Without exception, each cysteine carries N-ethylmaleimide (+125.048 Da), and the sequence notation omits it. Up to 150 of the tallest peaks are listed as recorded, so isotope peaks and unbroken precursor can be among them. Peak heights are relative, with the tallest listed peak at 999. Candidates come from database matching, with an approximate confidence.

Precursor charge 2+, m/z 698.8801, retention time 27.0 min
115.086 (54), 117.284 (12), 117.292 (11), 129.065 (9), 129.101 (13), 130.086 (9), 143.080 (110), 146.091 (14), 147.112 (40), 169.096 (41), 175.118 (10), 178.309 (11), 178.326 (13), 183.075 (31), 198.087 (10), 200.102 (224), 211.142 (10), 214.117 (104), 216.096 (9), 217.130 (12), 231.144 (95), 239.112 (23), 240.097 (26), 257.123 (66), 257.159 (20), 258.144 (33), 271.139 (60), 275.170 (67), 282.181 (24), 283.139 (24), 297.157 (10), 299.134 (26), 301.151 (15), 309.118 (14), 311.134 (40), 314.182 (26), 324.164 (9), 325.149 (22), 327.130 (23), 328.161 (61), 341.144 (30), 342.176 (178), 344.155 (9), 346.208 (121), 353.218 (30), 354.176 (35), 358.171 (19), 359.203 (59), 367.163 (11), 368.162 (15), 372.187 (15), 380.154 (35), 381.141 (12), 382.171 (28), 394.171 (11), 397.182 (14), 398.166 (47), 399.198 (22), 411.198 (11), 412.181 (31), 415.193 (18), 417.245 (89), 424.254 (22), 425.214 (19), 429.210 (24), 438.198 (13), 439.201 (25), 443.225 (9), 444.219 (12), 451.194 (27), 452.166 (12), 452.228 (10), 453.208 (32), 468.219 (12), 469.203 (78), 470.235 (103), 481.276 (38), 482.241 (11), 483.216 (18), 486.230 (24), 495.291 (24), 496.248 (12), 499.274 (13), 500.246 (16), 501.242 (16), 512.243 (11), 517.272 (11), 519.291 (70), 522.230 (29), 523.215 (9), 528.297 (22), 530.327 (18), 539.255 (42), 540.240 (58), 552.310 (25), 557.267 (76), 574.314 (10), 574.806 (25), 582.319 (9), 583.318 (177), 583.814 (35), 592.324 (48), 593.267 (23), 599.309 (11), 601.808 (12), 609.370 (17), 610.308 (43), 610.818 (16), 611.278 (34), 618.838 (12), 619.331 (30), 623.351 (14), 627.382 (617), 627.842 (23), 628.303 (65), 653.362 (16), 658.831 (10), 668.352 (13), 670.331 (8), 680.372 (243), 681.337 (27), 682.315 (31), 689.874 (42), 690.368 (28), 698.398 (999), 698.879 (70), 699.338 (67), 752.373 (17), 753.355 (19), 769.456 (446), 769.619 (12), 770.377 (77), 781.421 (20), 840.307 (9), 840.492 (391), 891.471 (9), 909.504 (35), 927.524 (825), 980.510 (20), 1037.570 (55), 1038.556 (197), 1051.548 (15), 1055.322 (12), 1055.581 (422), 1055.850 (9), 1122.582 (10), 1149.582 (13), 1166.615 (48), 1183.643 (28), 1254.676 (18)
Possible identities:
  AAAQQSAAAPLAAQK: 99%
PTMs: none
Chemical formula: C59H101N19O20
Share of listed intensity explained: 66%
Bond coverage: 12 of 14
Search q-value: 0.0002
Neutral mass: 1395.746 Da
Ions assigned: 115.09 -> a2, 129.10 -> y1-H2O, 130.09 -> y1-NH3, 143.08 -> b2, 147.11 -> y1, 169.10 -> int. AP, 198.09 -> int. QS-H2O, 200.10 -> int. AQ, 211.14 -> int. PL, 214.12 -> b3, 216.10 -> int. QS, 257.12 -> int. QQ, 257.16 -> y2-H2O, 258.14 -> y2-NH3, 271.14 -> int. AAQ, 275.17 -> y2, 282.18 -> int. APL, 301.15 -> int. SAAA, 314.18 -> a4, 324.16 -> b4-H2O, 325.15 -> b4-NH3, 328.16 -> int. AQQ, 342.18 -> b4, 344.16 -> int. QQS, 346.21 -> y3, 353.22 -> int. AAPL, 358.17 -> int. QSAA, 399.20 -> int. AAQQ, 415.19 -> int. AQQS, 417.25 -> y4, 452.23 -> b5-H2O, 453.21 -> b5-NH3, 470.24 -> b5, 481.28 -> int. PLAAQ, 519.29 -> y11-H2O++, 528.30 -> y11++, 530.33 -> y5, 539.26 -> b6-H2O, 540.24 -> b6-NH3, 557.27 -> b6, 583.32 -> y12-H2O++, 592.32 -> y12++, 611.28 -> b7-NH3, 618.84 -> y13-H2O++, 619.33 -> y13-NH3++, 627.38 -> y6, 627.84 -> y13++, 628.30 -> b7, 682.32 -> b8-NH3, 689.87 -> precursor-H2O++, 698.88 -> precursor++, 752.37 -> b9-H2O, 753.36 -> b9-NH3, 769.46 -> y8, 770.38 -> b9, 840.49 -> y9, 909.50 -> y10-H2O, 927.52 -> y10, 980.51 -> b11, 1037.57 -> y11-H2O, 1038.56 -> y11-NH3, 1051.55 -> b12, 1055.58 -> y11, 1122.58 -> b13, 1166.62 -> y12-NH3, 1183.64 -> y12, 1254.68 -> y13

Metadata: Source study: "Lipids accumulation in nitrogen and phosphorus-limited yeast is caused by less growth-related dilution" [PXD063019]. Species in the dataset: Yarrowia lipolytica and Rhodotorula toruloides. Recorded for this sample: strain: IFO0880; material: cells; method: label-free data-dependent acquisition, Orbitrap Fusion Lumos. Digestion was done with trypsin. The fragments were produced by HCD.